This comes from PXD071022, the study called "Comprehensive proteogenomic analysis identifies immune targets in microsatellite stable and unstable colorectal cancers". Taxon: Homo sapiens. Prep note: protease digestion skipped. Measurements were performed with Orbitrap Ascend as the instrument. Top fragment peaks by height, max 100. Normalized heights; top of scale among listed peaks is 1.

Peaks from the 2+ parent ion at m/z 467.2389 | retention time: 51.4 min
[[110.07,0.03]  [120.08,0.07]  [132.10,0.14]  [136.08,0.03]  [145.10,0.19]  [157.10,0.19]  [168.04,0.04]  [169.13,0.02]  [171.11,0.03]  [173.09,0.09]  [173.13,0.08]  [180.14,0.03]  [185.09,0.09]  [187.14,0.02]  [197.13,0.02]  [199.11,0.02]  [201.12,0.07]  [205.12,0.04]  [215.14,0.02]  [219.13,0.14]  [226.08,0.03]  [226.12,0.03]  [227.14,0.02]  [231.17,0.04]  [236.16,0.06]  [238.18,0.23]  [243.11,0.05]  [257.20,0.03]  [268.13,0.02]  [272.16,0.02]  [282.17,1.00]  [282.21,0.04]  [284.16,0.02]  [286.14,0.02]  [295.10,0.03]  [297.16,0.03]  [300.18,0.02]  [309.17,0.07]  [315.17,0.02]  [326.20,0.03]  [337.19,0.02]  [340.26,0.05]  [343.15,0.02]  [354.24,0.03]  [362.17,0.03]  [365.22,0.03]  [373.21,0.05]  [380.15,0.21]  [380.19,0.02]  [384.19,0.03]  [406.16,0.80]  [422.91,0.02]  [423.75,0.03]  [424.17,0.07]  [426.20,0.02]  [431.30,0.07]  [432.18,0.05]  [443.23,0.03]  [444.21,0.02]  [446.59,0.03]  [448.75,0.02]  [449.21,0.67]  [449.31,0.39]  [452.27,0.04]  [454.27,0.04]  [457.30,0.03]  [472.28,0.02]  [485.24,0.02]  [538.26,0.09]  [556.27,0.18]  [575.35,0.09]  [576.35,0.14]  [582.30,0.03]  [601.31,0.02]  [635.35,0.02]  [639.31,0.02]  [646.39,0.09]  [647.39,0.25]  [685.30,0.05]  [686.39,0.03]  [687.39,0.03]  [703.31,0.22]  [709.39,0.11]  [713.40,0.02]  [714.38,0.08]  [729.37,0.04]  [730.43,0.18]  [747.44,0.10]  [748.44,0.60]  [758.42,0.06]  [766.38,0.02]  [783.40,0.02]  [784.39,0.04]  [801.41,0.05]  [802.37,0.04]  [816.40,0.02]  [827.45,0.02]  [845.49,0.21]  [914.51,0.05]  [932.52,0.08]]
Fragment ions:
  132.10 y1
  231.17 y2
  185.09 b2
  384.19 b4
  485.24 b5
  556.27 b6
  703.31 b7
  802.37 b8
  538.26 b6-H2O
  639.31 b7-CH4SO
  685.30 b7-H2O
  157.10 a2
Ranking:
1. SPQATAM[+15.9949]VL, 0.90
Modified residues: oxidation on M7; Elemental formula: C39H68N10O14S; Error: -0.5 ppm; Explained intensity: 12%; Bonds covered: 6 of 8; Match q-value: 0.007
Further peaks fit a co-eluting peptide: SPTASRISL [z=2] - y2 219.13, b3 286.14, b5 444.21, y5 575.35, y6 646.39, b7 713.40, y7 747.44